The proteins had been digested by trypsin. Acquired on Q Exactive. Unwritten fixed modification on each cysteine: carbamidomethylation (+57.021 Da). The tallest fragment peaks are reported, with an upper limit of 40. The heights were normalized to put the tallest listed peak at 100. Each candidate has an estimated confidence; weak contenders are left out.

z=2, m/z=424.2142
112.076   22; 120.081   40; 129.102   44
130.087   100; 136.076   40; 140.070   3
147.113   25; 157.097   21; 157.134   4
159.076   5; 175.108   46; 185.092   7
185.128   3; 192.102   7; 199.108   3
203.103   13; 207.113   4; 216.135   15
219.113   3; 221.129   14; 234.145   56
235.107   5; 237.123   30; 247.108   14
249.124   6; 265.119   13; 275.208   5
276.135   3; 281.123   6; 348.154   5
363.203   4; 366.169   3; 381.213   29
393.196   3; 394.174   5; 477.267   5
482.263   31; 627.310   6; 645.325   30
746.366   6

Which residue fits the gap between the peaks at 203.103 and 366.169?
Observed difference: 163.066. Matching residue: tyrosine (Y). Residue mass: 163.063.

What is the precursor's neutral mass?
Neutral mass = 2 × (m/z − 1.00728) = 846.414 Da.

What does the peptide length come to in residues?
The peptide is 7 residues long.

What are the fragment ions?
120.08 imm F
129.10 y1-H2O+
130.09 y1-NH3+
136.08 imm Y
147.11 y1+
175.11 a2+
185.09 b2-H2O+
203.10 b2+
207.11 int FS-CO
216.14 y2-H2O+
221.13 int TF-CO
234.15 y2+
235.11 int FS
237.12 int TY-CO
247.11 int TY-H2O
249.12 int TF
265.12 int TY
348.15 b3-H2O+
363.20 y3-H2O+
366.17 b3+
381.21 y3+
482.26 y4+
627.31 y5-H2O+
645.33 y5+
746.37 y6+

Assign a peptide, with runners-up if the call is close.
  TTYTFSK	99%

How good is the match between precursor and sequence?
We calculate m/z 424.2134, so the error is +1.8 ppm.

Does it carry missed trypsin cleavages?
Missed cleavages: none.

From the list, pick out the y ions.
y1, y2, y3, y4, y5 and y6.